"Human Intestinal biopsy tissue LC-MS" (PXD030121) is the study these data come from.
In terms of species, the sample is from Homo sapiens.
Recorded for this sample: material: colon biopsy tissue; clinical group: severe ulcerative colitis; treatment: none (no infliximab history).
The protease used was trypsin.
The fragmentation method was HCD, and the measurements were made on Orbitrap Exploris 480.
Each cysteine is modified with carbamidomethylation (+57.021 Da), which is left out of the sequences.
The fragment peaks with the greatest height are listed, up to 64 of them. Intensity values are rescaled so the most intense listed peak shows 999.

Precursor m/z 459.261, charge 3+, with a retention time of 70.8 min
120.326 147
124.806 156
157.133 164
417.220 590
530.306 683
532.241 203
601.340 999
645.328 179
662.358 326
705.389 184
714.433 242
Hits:
1) TNYLGLLAINQR (prob. 0.90)
Mods: none | Formula: C61H102N18O18 | Monoisotopic mass: 1374.7619 Da | Explained intensity: 83% | Source protein: Eosinophil peroxidase (EPX, P11678) | Protein positions: 329-340 | Species: Homo sapiens | Observed mass: 1374.761 Da | Order taken from the database: T1-L6, N10-R12
Peaks accounted for: y3 (417.220), y4 (530.306), y5 (601.340), y6 (714.433), b6 (662.358), b5-NH3 (532.241), b6-NH3 (645.328)